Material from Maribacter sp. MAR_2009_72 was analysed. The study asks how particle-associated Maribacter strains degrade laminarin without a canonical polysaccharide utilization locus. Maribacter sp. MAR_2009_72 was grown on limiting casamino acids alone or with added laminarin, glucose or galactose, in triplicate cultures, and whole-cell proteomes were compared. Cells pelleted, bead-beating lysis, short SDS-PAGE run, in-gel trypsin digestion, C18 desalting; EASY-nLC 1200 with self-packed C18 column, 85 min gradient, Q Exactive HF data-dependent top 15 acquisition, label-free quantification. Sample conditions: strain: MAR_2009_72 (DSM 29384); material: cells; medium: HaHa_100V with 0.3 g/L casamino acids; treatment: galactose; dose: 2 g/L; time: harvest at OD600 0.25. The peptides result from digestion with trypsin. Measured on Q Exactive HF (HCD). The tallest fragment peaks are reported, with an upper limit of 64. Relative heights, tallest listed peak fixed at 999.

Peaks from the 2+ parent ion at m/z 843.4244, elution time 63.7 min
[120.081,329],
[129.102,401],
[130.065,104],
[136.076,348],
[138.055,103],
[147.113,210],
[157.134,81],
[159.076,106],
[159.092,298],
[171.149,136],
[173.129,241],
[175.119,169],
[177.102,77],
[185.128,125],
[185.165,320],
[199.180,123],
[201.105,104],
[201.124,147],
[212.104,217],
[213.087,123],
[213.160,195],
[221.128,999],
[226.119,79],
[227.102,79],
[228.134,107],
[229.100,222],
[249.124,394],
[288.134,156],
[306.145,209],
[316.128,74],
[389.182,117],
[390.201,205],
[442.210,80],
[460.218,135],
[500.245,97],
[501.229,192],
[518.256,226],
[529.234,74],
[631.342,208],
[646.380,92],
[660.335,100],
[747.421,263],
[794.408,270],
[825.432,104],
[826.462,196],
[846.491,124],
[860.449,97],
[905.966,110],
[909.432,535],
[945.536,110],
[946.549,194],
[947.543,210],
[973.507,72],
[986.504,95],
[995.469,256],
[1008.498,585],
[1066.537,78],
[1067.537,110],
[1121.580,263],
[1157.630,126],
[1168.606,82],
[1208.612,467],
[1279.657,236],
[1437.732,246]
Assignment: TFGTASLVDYIQNEK (confidence 99%)
Formula: C75H116N18O26
Calculated monoisotopic mass: 1684.8308 Da
Precursor error: +2.0 ppm
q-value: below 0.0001
Observed mass: 1684.834 Da
Residues the ladder does not order: T1-F2, N13-E14
Annotation: [(147.113, "y1 +K"), (390.201, "y3 +NE"), (518.256, "y4 +Q"), (631.342, "y5 +I"), (794.408, "y6 +Y"), (909.432, "y7 +D"), (1008.498, "y8 +V"), (1121.580, "y9 +L"), (1208.612, "y10 +S"), (1279.657, "y11 +A"), (1437.732, "y13 +GT"), (249.124, "b2 +TF"), (306.145, "b3 +G"), (1168.606, "b11"), (129.102, "y1-H2O"), (500.245, "y4-H2O"), (501.229, "y4-NH3"), (288.134, "b3-H2O"), (389.182, "b4-H2O"), (460.218, "b5-H2O"), (660.335, "b7-H2O"), (221.128, "a2"), (159.076, "int(GT)"), (173.129, "int(SL-CO)"), (201.124, "int(SL)"), (120.081, "imm. F"), (136.076, "imm. Y")]
Likely also present: LVFTSVKPMNDTSYTVTGDLTIK (3+, m/z 844.11): b2 213.160, y6 646.380, y7 747.421, y8 846.491, y9 947.543